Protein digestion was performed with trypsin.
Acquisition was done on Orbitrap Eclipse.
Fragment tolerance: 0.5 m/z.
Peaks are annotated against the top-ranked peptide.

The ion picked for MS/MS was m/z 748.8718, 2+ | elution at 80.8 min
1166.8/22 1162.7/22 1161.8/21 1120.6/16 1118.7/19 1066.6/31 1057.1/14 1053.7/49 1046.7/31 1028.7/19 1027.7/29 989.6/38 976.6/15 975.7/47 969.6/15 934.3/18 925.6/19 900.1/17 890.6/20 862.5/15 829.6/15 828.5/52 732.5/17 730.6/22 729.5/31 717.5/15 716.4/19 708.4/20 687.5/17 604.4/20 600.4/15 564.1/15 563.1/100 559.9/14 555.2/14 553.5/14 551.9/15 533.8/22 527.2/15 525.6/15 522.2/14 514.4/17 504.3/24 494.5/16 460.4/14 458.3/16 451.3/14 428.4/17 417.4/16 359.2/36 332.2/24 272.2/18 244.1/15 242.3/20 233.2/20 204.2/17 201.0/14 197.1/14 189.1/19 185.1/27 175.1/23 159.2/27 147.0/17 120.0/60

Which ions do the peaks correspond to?
y1: 175.1
y2: 272.2
y3: 359.2
y5: 600.4
y6: 729.5
y7: 828.5
y8: 975.7
y9: 1046.7
y10: 1161.8
b2: 189.1
b4: 451.3
b5: 522.2
b5-H2O: 504.3
b10-H2O: 1120.6
imm(F): 120.0
y7 isotope: 829.6
y8 isotope: 976.6

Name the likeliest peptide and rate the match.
{"STFDAFVEQISPR": "very high, 99%"}

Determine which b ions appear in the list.
b2, b4 and b5.

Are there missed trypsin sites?
The peptide contains none.

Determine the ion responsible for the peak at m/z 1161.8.
The annotation at m/z 1161.8 is y10, which stands for the last 10 residues (DAFVEQISPR), charge 1+.